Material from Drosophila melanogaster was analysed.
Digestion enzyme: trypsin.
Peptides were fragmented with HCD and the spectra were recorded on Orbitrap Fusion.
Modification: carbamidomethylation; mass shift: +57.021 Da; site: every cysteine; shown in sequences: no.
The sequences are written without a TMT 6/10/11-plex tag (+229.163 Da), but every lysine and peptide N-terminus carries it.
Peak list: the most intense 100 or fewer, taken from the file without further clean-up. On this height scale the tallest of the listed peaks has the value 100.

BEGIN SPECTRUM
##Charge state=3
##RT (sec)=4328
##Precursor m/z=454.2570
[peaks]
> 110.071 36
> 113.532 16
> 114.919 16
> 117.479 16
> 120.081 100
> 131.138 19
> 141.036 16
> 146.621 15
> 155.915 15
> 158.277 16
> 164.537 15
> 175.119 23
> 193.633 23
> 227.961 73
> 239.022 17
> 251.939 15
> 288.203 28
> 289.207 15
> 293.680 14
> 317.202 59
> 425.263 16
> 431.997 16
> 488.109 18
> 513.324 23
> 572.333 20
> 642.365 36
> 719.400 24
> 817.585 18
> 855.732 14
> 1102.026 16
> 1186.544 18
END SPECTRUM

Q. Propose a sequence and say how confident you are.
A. SPVEFFHLR
Certainty: near certain
Could also be: none close

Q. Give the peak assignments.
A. 175.119 y1, 288.203 y2, 425.263 y3, 572.333 y4, 719.400 y5, 317.202 b1, 513.324 b3, 642.365 b4, 110.071 immonium H, 120.081 immonium F, 131.138 reporter ion

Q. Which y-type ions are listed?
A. y1, y2, y3, y4 and y5.